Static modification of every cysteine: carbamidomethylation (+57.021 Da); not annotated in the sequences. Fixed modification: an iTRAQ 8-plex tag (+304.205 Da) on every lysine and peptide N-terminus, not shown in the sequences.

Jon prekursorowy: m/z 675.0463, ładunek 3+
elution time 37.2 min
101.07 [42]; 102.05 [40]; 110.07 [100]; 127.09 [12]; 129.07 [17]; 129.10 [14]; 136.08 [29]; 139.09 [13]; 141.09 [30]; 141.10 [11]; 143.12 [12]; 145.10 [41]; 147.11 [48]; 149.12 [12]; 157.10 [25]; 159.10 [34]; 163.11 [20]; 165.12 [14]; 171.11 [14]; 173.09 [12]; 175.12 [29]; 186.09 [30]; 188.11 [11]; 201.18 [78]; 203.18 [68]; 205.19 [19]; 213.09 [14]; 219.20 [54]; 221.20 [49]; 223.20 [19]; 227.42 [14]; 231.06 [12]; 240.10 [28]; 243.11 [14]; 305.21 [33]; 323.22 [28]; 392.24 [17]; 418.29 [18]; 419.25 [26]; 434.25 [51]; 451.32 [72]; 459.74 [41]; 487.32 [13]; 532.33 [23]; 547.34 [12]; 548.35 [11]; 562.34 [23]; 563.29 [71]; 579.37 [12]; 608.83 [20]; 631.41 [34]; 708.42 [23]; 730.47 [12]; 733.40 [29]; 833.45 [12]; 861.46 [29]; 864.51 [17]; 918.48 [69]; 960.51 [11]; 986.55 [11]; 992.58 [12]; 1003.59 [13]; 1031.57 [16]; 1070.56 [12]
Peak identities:
| m/z | ion |
|---|---|
| 451.32 | y1 |
| 579.37 | y2 |
| 708.42 | y3 |
| 864.51 | y5 |
| 992.58 | y6 |
| 434.25 | b1 |
| 563.29 | b2 |
| 733.40 | b4 |
| 861.46 | b5 |
| 918.48 | b6 |
| 1031.57 | b7 |
| 562.34 | y2-NH3 |
| 243.11 | internal GQG |
| 101.07 | Q immonium |
| 102.05 | E immonium |
| 305.21 | cleaved tag |
Potential peptides:
* EELGQGLQGVEQK - very high
Molecular formula: C73[13C]14H147N23[15N]2O29 | Monoisotopic mass: 2022.1207 Da | Precursor mass error: -1.8 ppm | Backbone bonds with an ion: 10 of 12 | From protein: Cytoskeleton associated protein 4 (CKAP4, A0A452FAH1) | Species: Capra hircus | Order taken from the database: L3-G4, G9-V10

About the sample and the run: Derived from Capra hircus. Enzyme: trypsin. Instrument | Q Exactive HF.